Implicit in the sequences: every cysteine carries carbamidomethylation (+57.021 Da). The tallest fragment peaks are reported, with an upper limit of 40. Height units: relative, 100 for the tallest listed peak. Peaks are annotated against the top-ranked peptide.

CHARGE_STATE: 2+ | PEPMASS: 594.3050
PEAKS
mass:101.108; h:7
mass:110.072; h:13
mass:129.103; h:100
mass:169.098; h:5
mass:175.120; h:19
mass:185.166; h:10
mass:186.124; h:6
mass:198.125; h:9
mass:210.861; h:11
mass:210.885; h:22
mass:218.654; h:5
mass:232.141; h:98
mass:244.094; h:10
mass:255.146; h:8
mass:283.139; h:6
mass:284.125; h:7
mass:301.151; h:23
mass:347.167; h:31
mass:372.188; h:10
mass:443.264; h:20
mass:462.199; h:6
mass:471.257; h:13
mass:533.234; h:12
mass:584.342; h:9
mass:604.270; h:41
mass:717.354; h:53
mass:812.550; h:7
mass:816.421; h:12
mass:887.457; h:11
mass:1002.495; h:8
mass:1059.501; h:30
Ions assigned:
a1: 101.108
b2-NH3: 169.098
y1: 175.120
b2: 186.124
y2: 232.141
internal-GDA: 244.094
b3-H2O: 283.139
b3-NH3: 284.125
b3: 301.151
y3: 347.167
b4: 372.188
a5: 443.264
y4: 462.199
b5: 471.257
y5: 533.234
b6: 584.342
y6: 604.270
y7: 717.354
y8: 816.421
y9: 887.457
y10: 1002.495
y11: 1059.501
Plausible peptides:
  KGDAVLAADDGR [99%]
Mods: none
Chemical formula: C48H82N16O19
Mass error: +1.0 ppm
Intensity explained: 70%
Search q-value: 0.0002

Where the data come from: Organism(s): Cupriavidus necator H16. Experimental condition: strain: Re2058/pCB113 (derived from H16); material: promoter pull-down eluate from crude protein extract; medium: mineral salts medium with canola oil and urea; treatment: promoter DNA pull-down. The protease used was trypsin. Mass spectrometer: Q Exactive HF. Peaks come from MaxQuant's processed lists, in which most multiply charged fragments are given as 1+.